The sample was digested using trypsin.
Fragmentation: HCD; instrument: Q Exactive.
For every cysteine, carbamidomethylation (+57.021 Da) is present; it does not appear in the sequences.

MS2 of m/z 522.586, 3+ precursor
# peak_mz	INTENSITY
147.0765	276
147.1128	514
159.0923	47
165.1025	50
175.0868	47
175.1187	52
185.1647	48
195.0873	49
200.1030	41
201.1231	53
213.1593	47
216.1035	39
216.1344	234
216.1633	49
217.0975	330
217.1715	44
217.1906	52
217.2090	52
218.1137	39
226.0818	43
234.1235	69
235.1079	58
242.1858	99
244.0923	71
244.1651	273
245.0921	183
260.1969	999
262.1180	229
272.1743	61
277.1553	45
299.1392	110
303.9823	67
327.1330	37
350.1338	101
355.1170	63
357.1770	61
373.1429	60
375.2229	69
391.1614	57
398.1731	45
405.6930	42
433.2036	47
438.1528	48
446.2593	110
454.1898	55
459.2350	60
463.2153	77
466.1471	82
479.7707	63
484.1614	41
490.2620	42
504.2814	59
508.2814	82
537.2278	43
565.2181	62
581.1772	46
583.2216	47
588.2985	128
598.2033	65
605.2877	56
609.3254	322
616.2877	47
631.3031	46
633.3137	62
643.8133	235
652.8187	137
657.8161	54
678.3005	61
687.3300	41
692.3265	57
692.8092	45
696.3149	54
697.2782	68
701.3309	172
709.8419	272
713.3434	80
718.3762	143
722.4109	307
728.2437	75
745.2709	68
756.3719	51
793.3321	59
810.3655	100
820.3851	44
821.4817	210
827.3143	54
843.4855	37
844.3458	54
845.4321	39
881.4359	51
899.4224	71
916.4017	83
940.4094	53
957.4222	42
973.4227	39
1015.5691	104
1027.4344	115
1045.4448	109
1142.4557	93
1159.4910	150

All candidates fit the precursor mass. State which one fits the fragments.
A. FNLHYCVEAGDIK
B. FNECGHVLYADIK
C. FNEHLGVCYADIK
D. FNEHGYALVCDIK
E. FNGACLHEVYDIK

B, which is FNECGHVLYADIK. In terms of matched b and y ions, the counts are 6 for A, 19 for B, 11 for C, 8 for D and 6 for E.

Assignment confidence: 0.99
Matched peaks:
  147.1128 y1
  185.1647 internal VL-CO
  195.0873 internal GH
  213.1593 internal VL
  226.0818 internal NE-H2O
  234.1235 a2
  235.1079 internal YA
  242.1858 y2-H2O
  244.0923 internal NE
  245.0921 b2-NH3
  260.1969 y2
  262.1180 b2
  277.1553 internal LY
  350.1338 internal YAD
  355.1170 internal CGH
  373.1429 b6²⁺
  375.2229 y3
  391.1614 b3
  446.2593 y4
  454.1898 internal CGHV
  463.2153 internal LYAD
  479.7707 y8²⁺
  484.1614 internal ECGH
  508.2814 y9²⁺
  588.2985 y10²⁺
  609.3254 y5
  643.8133 y11-H2O²⁺
  652.8187 y11²⁺
  701.3309 y12-NH3²⁺
  709.8419 y12²⁺
  722.4109 y6
  728.2437 b6-NH3
  745.2709 b6
  821.4817 y7
  827.3143 b7-NH3
  844.3458 b7
  940.4094 b8-NH3
  957.4222 b8
  1015.5691 y9